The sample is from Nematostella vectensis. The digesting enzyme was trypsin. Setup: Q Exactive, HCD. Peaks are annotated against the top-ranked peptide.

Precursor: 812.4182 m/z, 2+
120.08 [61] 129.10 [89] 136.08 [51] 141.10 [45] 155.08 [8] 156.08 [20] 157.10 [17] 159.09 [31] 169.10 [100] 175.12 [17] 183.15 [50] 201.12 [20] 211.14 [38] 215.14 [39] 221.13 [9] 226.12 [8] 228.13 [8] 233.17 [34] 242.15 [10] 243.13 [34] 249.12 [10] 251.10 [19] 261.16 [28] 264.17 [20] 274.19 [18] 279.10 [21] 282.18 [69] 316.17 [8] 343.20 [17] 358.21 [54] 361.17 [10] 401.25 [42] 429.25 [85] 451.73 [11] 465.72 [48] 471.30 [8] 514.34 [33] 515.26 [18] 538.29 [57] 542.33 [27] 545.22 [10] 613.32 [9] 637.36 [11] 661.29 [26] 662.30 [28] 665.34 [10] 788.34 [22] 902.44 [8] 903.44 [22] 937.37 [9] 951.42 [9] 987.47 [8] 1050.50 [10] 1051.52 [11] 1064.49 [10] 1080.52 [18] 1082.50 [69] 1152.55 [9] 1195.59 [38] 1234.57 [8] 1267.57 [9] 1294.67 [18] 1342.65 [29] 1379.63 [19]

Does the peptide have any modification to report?
None to report.

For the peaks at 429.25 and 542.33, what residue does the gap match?
The gap equals 113.08 and corresponds to leucine or isoleucine (L/I), which has a residue mass of 113.08.

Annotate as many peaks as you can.
538.29 is y4, 637.36 is y5, 1082.50 is y10, 1195.59 is y11, 1342.65 is y12, 169.10 is b2, 282.18 is b3, 429.25 is b4, 542.33 is b5, 987.47 is b10, 665.34 is b13^2, 1064.49 is y10-H2O, 264.17 is b3-H2O, 141.10 is a2, 401.25 is a4, 514.34 is a5, 183.15 is internal-PI-CO, 211.14 is internal-PI, 233.17 is internal-IF-CO, 251.10 is internal-DY-CO, 261.16 is internal-IF, 279.10 is internal-DY, 343.20 is internal-DVK, 358.21 is internal-PIF, 471.30 is internal-PIFI, 120.08 is imm F, 136.08 is imm Y

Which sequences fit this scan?
APIFIGSADDVKDYL
Conf.: 99%

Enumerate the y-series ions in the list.
y4, y5, y10, y11 and y12.